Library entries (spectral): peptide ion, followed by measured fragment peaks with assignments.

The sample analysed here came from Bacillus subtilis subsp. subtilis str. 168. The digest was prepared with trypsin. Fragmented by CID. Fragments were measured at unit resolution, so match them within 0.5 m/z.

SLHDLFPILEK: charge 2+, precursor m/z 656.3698
320.12,0.045 [b3-H2O]
338.22,0.049 [b3]
389.28,0.030 [y3]
453.23,0.074 [b4]
491.35,0.029
531.42,0.031
538.23,0.034
547.23,0.040
548.32,0.032
556.34,1.000 [y9(2+)]
566.30,0.098 [b5]
581.27,0.056
582.33,0.039
599.33,0.174 [y5]
611.38,0.041
618.04,0.055
627.29,0.029
628.49,0.034
629.81,0.086
638.46,0.089
641.25,0.034
644.13,0.039
646.71,0.061
647.50,0.080 [p-H2O(2+)]
690.53,0.032
713.37,0.115 [b6]
718.63,0.048
736.22,0.031
746.45,0.165 [y6]
769.45,0.029
798.79,0.121
836.51,0.028
847.58,0.030
859.55,0.173 [y7]
869.65,0.028
876.59,0.046
923.56,0.043 [b8]
974.57,0.238 [y8]
1111.66,0.038 [y9]
1165.69,0.045 [b10]
Reliability: 99%

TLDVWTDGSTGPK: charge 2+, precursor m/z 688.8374
215.21,0.046 [b2]
243.13,0.056
330.17,0.199 [b3]
356.23,0.144
375.22,0.053
401.24,0.117 [a4]
425.39,0.169
429.37,0.171 [b4]
439.29,0.053
443.29,0.348
457.33,0.101
474.64,0.051
488.43,0.151
528.37,0.202 [y6-H2O]
529.39,0.058
537.58,0.072
538.39,0.614
539.39,0.113
546.34,0.137 [y6]
556.37,1.000
557.37,0.157
572.97,0.059 [y11-H2O(2+)]
587.44,0.056 [a5]
597.31,0.128 [b5-H2O]
598.52,0.056
615.42,0.201 [b5]
653.50,0.051
661.39,0.161 [y7]
670.29,0.083
671.27,0.238
680.13,0.133 [p-H2O(2+)]
716.40,0.054 [b6]
762.48,0.552 [y8]
763.46,0.101 [y8 isotope]
930.53,0.045 [y9-H2O]
948.53,0.807 [y9]
949.64,0.271 [y9 isotope]
1047.62,0.158 [y10]
1162.66,0.347 [y11]
1163.73,0.116 [y11 isotope]
Reliability: 99%